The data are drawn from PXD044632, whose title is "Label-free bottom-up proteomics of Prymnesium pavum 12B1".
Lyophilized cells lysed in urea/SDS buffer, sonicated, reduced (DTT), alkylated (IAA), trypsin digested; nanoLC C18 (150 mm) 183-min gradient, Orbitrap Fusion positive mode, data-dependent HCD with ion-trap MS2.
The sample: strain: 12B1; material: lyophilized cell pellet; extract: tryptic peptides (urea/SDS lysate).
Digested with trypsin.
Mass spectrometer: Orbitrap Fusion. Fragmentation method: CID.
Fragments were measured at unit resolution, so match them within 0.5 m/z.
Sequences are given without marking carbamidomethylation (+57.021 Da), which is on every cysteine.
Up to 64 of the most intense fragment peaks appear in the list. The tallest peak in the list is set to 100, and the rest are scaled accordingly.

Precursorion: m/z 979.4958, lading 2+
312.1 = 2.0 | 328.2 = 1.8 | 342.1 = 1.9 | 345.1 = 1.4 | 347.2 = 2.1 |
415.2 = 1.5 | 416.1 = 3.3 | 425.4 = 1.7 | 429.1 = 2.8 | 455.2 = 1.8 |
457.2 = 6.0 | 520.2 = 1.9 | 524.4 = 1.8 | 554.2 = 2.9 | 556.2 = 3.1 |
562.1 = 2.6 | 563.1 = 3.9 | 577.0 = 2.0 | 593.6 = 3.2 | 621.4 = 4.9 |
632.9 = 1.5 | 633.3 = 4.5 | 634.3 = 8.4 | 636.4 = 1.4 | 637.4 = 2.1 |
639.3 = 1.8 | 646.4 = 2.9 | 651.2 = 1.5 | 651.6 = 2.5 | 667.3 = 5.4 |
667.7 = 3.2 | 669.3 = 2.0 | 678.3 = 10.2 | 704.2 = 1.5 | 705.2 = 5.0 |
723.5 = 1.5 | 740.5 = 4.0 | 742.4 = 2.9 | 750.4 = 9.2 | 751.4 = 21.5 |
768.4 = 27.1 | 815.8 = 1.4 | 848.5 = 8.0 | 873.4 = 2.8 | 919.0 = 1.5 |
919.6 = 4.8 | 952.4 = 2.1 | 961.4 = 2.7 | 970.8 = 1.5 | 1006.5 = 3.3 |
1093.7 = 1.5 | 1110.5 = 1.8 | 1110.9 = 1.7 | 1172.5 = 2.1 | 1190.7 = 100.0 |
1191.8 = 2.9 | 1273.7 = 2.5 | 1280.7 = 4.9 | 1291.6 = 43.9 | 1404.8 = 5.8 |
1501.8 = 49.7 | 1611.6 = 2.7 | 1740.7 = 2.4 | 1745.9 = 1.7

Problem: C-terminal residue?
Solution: K (lysine).

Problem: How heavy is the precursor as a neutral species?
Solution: 1956.977 Da, from (m/z − 1.00728) × 2.

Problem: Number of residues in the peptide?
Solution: Number of residues: 19.

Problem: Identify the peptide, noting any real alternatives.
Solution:
#1 LVDEPITPSSAGLTTEEAK (99%)

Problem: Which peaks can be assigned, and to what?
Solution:
m/z 328.2: b3
m/z 347.2: y3
m/z 429.1: a4
m/z 457.2: b4
m/z 554.2: b5
m/z 637.4: y13-H2O++
m/z 646.4: y13++
m/z 667.3: b6
m/z 678.3: y6
m/z 740.5: a7
m/z 742.4: y15-H2O++
m/z 750.4: b7-H2O
m/z 751.4: y15++ or b7-NH3
m/z 768.4: b7
m/z 848.5: y8
m/z 873.4: y17++
m/z 919.6: y9
m/z 952.4: b9
m/z 1006.5: y10
m/z 1190.7: y12
m/z 1191.8: y12 13C
m/z 1273.7: y13-H2O
m/z 1280.7: b13
m/z 1291.6: y13
m/z 1404.8: y14
m/z 1501.8: y15

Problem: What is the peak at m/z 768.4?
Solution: What appears at m/z 768.4 is b7, namely the first 7 residues (LVDEPIT), charge 1+.

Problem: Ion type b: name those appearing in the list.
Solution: b3, b4, b5, b6, b7, b9 and b13.